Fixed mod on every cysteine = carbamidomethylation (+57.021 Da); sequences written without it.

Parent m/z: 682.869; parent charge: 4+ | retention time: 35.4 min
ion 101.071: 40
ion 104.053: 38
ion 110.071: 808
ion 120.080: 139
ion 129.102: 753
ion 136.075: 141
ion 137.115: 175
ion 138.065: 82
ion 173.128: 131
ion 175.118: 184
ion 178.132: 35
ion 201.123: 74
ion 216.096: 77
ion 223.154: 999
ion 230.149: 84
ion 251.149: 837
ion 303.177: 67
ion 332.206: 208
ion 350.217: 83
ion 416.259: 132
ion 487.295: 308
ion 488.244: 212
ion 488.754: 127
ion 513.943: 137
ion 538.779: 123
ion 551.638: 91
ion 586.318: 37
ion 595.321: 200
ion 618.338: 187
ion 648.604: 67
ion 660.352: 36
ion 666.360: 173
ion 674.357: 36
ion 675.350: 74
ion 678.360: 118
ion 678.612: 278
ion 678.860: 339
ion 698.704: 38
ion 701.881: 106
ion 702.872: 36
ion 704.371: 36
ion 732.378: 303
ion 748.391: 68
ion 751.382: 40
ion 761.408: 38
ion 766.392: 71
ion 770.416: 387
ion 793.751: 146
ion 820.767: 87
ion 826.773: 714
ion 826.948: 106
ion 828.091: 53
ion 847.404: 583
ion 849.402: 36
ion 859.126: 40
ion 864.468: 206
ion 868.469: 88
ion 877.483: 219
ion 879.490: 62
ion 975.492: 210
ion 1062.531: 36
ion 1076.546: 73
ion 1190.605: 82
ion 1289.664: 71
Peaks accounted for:
175.118	y1
303.177	y2
416.259	y3
487.295	y4
618.338	y5
732.378	y6
847.404	y7
975.492	y8
488.244	y8++
1076.546	y9
538.779	y9++
595.321	y10++
793.751	y20+++
826.773	y21+++
864.468	y22+++
648.604	y22++++
251.149	b2
350.217	b3
770.416	b13++
513.943	b13+++
826.948	b14++
551.638	b14+++
877.483	b15++
666.360	b17+++
704.371	b18+++
586.318	y10-H2O++
332.206	b3-H2O
761.408	b13-H2O++
868.469	b15-H2O++
223.154	a2
678.360	p-H2O++++
678.612	p-NH3++++
230.149	int. TK
101.071	imm. Q
104.053	imm. M
110.071	imm. H
120.080	imm. F
678.860	p-NH3++++ iso1
Best candidate: HIVKEFKRETGVDLTKDNMALQR - 99%
Mods: none
Molecular formula: C118H198N36O36S
Calculated mass: 2727.4490 Da
Explained intensity: 78%
Bond coverage: 13 of 22
Source protein: Stress-70 protein, mitochondrial (HSPA9, P38646)
Protein positions: 285-307
Species: Homo sapiens

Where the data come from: The sample derives from Homo sapiens. Sample details: material: cell lysate; method: SILAC, Q Exactive; silac pair: MCF-10A vs MCF-7. The protease used was trypsin. Fragmentation by HCD.